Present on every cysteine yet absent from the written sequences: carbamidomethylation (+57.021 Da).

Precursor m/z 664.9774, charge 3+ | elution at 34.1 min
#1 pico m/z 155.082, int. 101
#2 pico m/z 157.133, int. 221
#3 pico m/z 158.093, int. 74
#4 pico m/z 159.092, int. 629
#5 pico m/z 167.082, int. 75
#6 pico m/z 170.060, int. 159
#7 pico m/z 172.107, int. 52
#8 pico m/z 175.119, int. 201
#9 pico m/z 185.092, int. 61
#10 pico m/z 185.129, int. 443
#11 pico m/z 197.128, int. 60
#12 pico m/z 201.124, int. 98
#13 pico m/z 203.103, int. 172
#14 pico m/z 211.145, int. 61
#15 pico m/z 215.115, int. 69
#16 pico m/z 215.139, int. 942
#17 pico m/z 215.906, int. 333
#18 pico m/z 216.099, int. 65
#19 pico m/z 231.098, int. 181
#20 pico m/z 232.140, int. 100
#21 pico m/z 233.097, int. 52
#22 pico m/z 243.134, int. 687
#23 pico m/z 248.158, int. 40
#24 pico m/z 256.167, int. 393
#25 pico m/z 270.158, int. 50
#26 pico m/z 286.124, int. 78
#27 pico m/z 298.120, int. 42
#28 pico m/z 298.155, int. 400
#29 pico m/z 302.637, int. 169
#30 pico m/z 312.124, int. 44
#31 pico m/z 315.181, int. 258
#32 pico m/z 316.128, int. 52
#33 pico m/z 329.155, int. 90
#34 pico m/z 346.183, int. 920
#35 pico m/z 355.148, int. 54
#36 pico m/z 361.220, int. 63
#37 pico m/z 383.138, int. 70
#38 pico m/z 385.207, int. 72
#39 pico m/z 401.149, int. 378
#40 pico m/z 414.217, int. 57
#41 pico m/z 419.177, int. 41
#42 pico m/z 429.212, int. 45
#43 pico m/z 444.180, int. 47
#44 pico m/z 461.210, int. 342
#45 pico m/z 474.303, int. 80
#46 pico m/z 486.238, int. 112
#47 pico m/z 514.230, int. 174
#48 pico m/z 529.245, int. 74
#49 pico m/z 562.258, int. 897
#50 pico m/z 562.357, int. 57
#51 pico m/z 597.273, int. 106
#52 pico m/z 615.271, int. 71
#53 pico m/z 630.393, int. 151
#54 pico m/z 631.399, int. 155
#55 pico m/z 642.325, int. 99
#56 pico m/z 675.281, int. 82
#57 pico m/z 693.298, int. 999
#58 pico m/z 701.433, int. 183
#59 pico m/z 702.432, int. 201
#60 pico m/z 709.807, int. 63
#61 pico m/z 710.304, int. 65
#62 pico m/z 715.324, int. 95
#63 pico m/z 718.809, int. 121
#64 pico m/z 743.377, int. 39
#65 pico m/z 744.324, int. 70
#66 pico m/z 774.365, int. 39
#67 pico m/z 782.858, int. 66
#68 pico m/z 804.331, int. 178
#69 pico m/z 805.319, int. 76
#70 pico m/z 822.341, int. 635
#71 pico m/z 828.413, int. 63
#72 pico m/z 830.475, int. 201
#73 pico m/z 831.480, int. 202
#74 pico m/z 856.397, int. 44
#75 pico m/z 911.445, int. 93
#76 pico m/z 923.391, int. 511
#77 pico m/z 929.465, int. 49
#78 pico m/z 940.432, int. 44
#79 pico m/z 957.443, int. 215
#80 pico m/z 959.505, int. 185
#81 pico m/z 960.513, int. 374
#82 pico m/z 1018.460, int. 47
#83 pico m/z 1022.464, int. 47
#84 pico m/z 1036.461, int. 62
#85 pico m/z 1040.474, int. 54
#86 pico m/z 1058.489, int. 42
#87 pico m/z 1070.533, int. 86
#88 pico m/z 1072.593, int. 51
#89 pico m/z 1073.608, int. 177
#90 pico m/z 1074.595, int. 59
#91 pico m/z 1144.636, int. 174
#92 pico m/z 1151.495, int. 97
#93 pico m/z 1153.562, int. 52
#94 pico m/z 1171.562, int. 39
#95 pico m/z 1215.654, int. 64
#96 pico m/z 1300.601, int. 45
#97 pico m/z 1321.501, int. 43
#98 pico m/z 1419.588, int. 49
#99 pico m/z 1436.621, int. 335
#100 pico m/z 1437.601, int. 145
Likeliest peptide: IEWKPGMDLTEMTDNGR - 0.99
Modified residues: none | Elemental formula: C84H133N23O29S2 | Monoisotopic mass: 1991.9081 Da | Error: +1.1 ppm | Share of listed intensity explained: 61% | Species: Echinococcus multilocularis | Measured neutral mass: 1991.910 Da
Peak identities:
m/z 175.119: y1
m/z 232.140: y2
m/z 346.183: y3
m/z 461.210: y4
m/z 562.258: y5
m/z 693.298: y6
m/z 822.341: y7
m/z 923.391: y8
m/z 1036.461: y9
m/z 1151.495: y10
m/z 1436.621: y13
m/z 718.809: y13 2+
m/z 782.858: y14 2+
m/z 940.432: y16 2+
m/z 243.134: b2
m/z 429.212: b3
m/z 957.443: b8
m/z 1070.533: b9
m/z 158.093: y1-NH3
m/z 215.115: y2-NH3
m/z 329.155: y3-NH3
m/z 444.180: y4-NH3
m/z 675.281: y6-H2O
m/z 804.331: y7-H2O
m/z 805.319: y7-NH3
m/z 1018.460: y9-H2O
m/z 1419.588: y13-NH3
m/z 709.807: y13-H2O 2+
m/z 710.304: y13-NH3 2+
m/z 1153.562: b10-H2O
m/z 215.139: a2
m/z 155.082: internal PG
m/z 203.103: internal TE-CO
m/z 231.098: internal TE
m/z 233.097: internal MT
m/z 286.124: internal PGM
m/z 298.120: internal EW-H2O
m/z 315.181: internal WK
m/z 316.128: internal EW
m/z 401.149: internal PGMD
m/z 414.217: internal KPGM
m/z 514.230: internal PGMDL
m/z 159.092: immonium W

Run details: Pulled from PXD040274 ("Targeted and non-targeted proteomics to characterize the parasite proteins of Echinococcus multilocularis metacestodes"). The sample comes from Echinococcus multilocularis. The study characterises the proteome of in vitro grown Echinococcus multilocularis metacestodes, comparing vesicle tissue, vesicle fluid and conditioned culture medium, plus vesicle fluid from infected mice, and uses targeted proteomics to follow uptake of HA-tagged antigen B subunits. Conditions of this sample: material: metacestode vesicle tissue; method: nanoLC C18, Q Exactive, data-dependent label-free. Cleavage enzyme: trypsin. MS2 fragmentation method: HCD.